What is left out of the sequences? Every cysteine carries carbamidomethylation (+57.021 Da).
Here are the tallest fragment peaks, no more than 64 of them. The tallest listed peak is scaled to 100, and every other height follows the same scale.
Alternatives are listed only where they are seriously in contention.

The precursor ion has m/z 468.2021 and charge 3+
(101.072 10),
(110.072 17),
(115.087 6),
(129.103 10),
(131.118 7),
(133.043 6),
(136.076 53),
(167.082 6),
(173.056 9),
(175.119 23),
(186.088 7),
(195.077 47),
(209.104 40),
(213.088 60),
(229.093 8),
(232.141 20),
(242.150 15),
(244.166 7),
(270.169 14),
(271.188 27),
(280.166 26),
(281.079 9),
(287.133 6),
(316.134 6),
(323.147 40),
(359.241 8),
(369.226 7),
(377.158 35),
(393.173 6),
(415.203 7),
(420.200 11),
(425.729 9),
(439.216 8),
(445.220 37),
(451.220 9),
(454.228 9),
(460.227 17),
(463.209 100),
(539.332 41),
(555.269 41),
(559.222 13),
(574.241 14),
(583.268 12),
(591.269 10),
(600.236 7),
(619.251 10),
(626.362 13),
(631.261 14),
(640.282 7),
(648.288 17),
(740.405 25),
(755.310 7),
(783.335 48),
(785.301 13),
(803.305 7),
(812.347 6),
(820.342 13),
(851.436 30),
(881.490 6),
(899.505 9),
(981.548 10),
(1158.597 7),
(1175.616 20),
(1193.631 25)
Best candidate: AHNPYGDGQACGR
Confidence: firm
Theoretical neutral mass: 1401.5844 Da; Cleavages seen: 10 of 12; Precursor neutral mass: 1401.584 Da; Stretches of unproven order: A1-H2, A10-C11
Fragment ions: 175.119 y1, 232.141 y2, 463.209 y4, 591.269 y5, 648.288 y6, 820.342 y8, 209.104 b2, 323.147 b3, 420.200 b4, 583.268 b5, 640.282 b6, 755.310 b7, 574.241 y5-17, 631.261 y6-17, 316.134 y6-17(2+), 803.305 y8-17, 555.269 a5, 101.072 imm Q, 110.072 imm H, 133.043 imm C(cam), 136.076 imm Y

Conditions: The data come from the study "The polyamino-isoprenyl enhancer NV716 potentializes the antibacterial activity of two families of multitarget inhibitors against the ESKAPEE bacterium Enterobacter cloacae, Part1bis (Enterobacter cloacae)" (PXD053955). Taxon: Enterobacter cloacae. The sample: strain: ATCC 23355; material: cell lysate; extract: streptavidin enrichment of click-labelled proteins. Proteins were cut into peptides with trypsin. The mass spectrometer was Q Exactive Plus. Multiply charged fragments may be listed at their singly charged m/z, since the data were charge-deconvoluted.